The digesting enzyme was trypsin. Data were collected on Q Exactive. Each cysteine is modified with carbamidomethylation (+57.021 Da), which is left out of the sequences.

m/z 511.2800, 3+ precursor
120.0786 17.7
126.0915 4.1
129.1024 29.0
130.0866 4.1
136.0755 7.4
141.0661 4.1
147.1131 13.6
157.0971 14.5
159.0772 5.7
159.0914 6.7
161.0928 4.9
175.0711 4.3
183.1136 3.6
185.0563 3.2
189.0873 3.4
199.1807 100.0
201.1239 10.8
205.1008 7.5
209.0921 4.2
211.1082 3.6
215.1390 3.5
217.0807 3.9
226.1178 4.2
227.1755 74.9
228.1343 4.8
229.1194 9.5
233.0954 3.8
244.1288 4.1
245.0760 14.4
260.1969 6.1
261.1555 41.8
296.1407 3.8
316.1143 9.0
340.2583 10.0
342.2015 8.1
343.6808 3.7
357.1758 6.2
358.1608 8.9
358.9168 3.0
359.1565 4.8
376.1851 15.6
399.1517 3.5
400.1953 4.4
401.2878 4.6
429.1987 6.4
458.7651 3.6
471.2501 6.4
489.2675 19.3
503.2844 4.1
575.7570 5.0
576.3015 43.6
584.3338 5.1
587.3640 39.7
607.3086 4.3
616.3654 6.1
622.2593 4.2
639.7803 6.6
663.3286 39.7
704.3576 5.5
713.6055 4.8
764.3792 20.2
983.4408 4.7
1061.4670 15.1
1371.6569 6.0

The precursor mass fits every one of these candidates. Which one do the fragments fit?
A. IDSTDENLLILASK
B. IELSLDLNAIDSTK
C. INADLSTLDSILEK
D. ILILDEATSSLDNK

Selected: D, ILILDEATSSLDNK. How many b and y ions does each candidate match? 2 for A, 1 for B, 3 for C and 9 for D.

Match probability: 99%
Annotated peaks:
199.1807: a2
227.1755: b2
576.3015: y5
261.1555: y2
663.3286: y6
129.1024: y1-H2O
764.3792: y7
489.2675: y4
376.1851: y3
1061.4670: y10-H2O
245.0760: internal DE
147.1131: y1
201.1239: internal SL
340.2583: b3
229.1194: internal LD
316.1143: internal DEA
358.1608: internal LDE
342.2015: internal ILD
429.1987: internal LDEA
161.0928: internal TS-CO
359.1565: y3-NH3
175.0711: internal SS
130.0866: y1-NH3
244.1288: y2-NH3
217.0807: internal DE-CO
183.1136: internal SL-H2O
189.0873: internal TS